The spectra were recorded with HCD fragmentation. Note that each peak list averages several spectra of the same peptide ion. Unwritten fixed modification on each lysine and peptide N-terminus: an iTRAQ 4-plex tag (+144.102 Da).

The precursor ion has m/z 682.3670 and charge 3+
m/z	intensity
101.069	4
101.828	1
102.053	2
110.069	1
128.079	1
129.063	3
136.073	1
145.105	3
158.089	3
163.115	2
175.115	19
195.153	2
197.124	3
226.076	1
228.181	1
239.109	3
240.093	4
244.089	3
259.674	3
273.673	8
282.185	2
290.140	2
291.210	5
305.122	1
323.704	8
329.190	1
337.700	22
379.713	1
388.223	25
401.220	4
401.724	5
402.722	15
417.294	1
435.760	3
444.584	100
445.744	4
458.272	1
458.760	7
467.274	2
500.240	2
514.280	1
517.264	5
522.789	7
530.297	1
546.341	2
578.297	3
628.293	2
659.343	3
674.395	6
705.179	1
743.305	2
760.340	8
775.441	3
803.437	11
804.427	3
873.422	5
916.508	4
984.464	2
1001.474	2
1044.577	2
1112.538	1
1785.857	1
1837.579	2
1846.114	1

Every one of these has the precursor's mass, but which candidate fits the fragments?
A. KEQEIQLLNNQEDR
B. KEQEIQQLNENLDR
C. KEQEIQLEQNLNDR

Answer: B

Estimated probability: 99%
Identified fragments: imm. Q at 101.07, imm. E at 102.05, whole tag at 145.11, y1-NH3 at 158.09, y1 at 175.12, b2++ at 273.67, y2 at 290.14, b3-NH3++ at 329.19, b3++ at 337.70, b1 at 417.29, b5++ at 458.76, y4-NH3 at 500.24, b6-NH3++ at 514.28, y4 at 517.26, b6++ at 522.79, b2 at 546.34, b7-NH3++ at 578.30, y5-H2O at 628.29, b3 at 674.40, y6-NH3 at 743.31, y6 at 760.34, a4 at 775.44, b4 at 803.44, b4 iso1 at 804.43, y7 at 873.42, b5 at 916.51, y8-NH3 at 984.46, y8 at 1001.47, b6 at 1044.58